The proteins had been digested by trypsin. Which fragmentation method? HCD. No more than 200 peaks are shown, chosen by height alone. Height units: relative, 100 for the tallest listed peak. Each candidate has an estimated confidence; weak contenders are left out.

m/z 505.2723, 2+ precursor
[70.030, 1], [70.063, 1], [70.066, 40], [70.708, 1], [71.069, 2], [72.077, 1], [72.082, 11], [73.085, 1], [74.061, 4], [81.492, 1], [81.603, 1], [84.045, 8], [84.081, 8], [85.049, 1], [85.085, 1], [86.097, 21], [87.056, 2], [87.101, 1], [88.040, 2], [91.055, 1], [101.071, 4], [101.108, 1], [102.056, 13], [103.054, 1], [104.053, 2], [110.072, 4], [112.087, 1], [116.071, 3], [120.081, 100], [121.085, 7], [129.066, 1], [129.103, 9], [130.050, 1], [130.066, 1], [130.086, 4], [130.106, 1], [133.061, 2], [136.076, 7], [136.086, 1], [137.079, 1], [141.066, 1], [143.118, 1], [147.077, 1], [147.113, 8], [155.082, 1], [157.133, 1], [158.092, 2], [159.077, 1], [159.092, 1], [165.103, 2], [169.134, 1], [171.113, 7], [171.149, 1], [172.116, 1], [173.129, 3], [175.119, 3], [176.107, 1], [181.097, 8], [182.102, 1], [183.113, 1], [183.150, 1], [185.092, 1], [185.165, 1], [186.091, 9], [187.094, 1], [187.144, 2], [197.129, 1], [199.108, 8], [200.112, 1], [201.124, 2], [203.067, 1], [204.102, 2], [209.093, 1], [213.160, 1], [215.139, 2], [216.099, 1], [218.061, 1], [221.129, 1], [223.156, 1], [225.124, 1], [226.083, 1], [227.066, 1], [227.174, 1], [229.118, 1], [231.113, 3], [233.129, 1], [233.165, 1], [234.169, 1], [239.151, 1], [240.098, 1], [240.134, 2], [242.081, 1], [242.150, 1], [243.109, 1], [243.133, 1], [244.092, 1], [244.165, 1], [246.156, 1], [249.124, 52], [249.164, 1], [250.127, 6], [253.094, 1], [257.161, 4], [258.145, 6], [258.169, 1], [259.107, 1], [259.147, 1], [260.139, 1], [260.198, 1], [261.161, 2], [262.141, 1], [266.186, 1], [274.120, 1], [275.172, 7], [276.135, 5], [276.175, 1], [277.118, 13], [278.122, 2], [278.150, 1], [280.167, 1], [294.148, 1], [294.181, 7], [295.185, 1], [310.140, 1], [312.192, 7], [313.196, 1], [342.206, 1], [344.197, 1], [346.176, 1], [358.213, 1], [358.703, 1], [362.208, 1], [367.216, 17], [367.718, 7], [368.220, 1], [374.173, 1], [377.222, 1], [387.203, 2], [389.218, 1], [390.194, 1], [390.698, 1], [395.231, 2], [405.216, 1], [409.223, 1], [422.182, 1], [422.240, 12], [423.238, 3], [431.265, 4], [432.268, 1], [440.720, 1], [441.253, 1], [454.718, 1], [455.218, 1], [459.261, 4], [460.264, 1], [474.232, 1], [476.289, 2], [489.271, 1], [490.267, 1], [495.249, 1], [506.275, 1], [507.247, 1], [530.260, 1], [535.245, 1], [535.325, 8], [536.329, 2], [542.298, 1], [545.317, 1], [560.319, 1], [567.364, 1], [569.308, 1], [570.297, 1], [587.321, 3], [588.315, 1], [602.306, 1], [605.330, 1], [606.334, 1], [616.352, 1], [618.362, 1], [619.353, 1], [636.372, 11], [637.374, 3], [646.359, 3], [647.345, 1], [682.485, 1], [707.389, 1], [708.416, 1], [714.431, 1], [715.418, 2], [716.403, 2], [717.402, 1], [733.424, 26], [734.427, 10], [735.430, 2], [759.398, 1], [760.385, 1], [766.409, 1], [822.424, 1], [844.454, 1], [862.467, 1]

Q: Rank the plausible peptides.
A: FEPTLFQK
Probability correct: 0.99
Other candidates: none in contention

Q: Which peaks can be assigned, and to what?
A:
* 70.07 = Imm-P
* 71.07 = Imm-P M+1
* 74.06 = Imm-T
* 84.05 = Imm-E-18
* 84.08 = Imm-K-17
* 85.05 = Imm-E-18 M+1
* 85.09 = Imm-K-17 M+1
* 86.10 = Imm-L/I
* 87.10 = Imm-L/I M+1
* 101.07 = Imm-Q
* 101.11 = Imm-K
* 102.06 = Imm-E
* 120.08 = Imm-F
* 121.09 = Imm-F M+1
* 129.10 = y1-18
* 130.09 = y1-17
* 147.11 = y1
* 171.11 = int. PT-28
* 172.12 = int. PT-28 M+1
* 181.10 = int. PT-18
* 182.10 = int. PT-18 M+1
* 187.14 = int. TL-28
* 197.13 = int. TL-18
* 199.11 = int. PT
* 200.11 = int. PT M+1
* 215.14 = int. TL
* 233.17 = int. LF-28
* 249.12 = a2
* 250.13 = a2 M+1
* 257.16 = y2-18
* 258.15 = y2-17
* 259.11 = b2-18
* 259.15 = y2-17 M+1
* 261.16 = int. LF
* 275.17 = y2
* 276.14 = int. FQ
* 276.18 = y2 M+1
* 277.12 = b2
* 278.12 = b2 M+1
* 294.18 = int. PTL-18
* 295.19 = int. PTL-18 M+1
* 312.19 = int. PTL
* 313.20 = int. PTL M+1
* 344.20 = int. TLF-18
* 346.18 = a3
* 358.21 = y6-18^2
* 358.70 = y6-17^2
* 362.21 = int. TLF
* 367.22 = y6^2
* 367.72 = y6^2 M+1
* 368.22 = y6^2 M+2
* 374.17 = b3
* 389.22 = int. LFQ
* 405.22 = y3-17
* 422.24 = y3
* 459.26 = int. PTLF
* 460.26 = int. PTLF M+1
* 490.27 = int. TLFQ
* 535.33 = y4
* 536.33 = y4 M+1
* 570.30 = b5-18
* 587.32 = int. PTLFQ
* 618.36 = y5-18
* 636.37 = y5
* 637.37 = y5 M+1
* 715.42 = y6-18
* 716.40 = y6-17
* 717.40 = y6-17 M+1
* 733.42 = y6
* 734.43 = y6 M+1
* 735.43 = y6 M+2
* 844.45 = y7-18
* 862.47 = y7

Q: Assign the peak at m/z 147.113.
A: The peak at m/z 147.113 comes from y1, that is, the last residue (K), charge 1+.